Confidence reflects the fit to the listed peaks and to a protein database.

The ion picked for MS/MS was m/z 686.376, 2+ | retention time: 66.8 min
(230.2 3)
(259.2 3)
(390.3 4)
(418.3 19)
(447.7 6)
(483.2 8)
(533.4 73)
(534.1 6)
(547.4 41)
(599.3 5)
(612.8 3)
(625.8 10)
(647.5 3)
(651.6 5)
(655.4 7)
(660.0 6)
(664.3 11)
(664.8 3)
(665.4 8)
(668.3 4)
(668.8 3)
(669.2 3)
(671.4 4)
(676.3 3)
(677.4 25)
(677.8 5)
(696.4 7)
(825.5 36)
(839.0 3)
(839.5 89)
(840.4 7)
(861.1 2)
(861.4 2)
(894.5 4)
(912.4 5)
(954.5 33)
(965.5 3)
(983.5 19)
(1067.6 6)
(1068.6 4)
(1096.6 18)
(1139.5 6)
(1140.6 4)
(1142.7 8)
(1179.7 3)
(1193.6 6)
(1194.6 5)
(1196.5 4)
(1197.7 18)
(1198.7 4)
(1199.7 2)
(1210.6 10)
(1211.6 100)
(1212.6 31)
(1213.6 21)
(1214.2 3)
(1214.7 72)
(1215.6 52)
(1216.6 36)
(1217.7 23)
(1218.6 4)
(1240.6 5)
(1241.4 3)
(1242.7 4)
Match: [TMTpro]-LDYESALTR (near certain)
Chemical formula: C54[13C]7H99N13[15N]2O20
Monoisotopic mass: 1370.7366 Da
Explained intensity: 44%
Cleavages seen: 8 of 8
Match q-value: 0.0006
Precursor neutral mass: 1370.737 Da
Order not fixed by the main ion series: none
Fragment matches: 547.4 y5, 839.5 y7, 954.5 y8, 418.3 b1, 533.4 b2, 696.4 b3, 825.5 b4, 912.4 b5, 983.5 b6, 1096.6 b7, 1197.7 b8, 259.2 y2-NH3, 894.5 b5-H2O, 965.5 b6-H2O, 1179.7 b8-H2O, 390.3 a1, 668.3 a3, 677.4 parent-H2O(2+), 840.4 y7 isotope, 1198.7 b8 isotope

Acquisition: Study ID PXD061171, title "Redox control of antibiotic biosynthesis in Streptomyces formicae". This sample is of Streptomyces formicae origin. Experimental condition: material: whole-cell biomass; medium: SFM agar; time: 5 days growth. The digesting enzyme was trypsin. The measurements used Orbitrap Eclipse as the mass spectrometer and CID for fragmentation. The fragment scans are low resolution (about ±0.5 m/z).